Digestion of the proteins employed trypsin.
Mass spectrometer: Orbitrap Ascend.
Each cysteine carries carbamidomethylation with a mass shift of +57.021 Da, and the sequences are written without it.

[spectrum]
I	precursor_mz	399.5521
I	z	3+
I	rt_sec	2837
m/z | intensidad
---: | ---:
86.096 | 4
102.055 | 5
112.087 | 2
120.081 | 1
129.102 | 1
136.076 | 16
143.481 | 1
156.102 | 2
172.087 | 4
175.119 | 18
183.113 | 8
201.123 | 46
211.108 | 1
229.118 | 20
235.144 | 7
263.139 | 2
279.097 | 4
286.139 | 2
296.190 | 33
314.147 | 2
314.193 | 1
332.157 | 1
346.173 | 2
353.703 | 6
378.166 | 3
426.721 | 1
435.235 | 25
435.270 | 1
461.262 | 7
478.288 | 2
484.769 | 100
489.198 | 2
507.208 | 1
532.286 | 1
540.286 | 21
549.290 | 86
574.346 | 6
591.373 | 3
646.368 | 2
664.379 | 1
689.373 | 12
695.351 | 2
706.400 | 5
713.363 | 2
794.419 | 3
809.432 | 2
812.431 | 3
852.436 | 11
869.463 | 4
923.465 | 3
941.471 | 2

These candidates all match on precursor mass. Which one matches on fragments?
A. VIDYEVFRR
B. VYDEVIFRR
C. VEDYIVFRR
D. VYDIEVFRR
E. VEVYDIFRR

VEVYDIFRR, labeled E.

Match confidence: 99%
What each peak is: 86.096 immonium L/I, 102.055 immonium E, 112.087 immonium R-NH3, 120.081 immonium F, 136.076 immonium Y, 175.119 y1, 201.123 a2, 211.108 b2-H2O, 229.118 b2, 235.144 internal-VY-CO, 263.139 internal-VY, 279.097 internal-YD, 296.190 y4++, 314.193 y2-NH3, 353.703 y5++, 378.166 internal-VYD, 426.721 y6-NH3++, 435.235 y6++, 461.262 y3-NH3, 478.288 y3, 484.769 y7++, 507.208 internal-EVYD, 532.286 internal-DIFR, 540.286 y8-H2O++, 549.290 y8++, 574.346 y4-NH3, 591.373 y4, 689.373 y5-NH3, 706.400 y5, 852.436 y6-NH3, 869.463 y6